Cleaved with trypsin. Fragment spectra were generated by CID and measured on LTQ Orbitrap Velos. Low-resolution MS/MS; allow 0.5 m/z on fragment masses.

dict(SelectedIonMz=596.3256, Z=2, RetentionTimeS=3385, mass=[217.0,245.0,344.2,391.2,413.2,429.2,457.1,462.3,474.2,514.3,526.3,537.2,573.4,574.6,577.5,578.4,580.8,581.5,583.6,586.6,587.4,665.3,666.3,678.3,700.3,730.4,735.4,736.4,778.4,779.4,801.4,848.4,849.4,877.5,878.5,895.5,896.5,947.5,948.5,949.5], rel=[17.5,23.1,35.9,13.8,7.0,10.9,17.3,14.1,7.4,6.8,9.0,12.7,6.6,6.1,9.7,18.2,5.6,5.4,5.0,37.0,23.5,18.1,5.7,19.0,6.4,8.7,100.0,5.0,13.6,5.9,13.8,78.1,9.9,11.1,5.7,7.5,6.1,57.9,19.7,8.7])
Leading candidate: MLVIGSEAPFK (prob. 99%)
Formula: C55H90N12O15S
Calculated mass: 1190.6369 Da
Mass error: -0.2 ppm
Cleavages seen: 6 of 10
Fragment ions:
- 217.0: a2
- 245.0: b2
- 344.2: b3
- 391.2: y3
- 429.2: a4
- 457.1: b4
- 462.3: y4
- 474.2: y9²⁺
- 514.3: b5
- 587.4: p-H2O²⁺
- 678.3: y6
- 730.4: b7
- 735.4: y7
- 736.4: y7 isotope
- 801.4: b8
- 848.4: y8
- 849.4: y8 isotope
- 947.5: y9
- 948.5: y9 isotope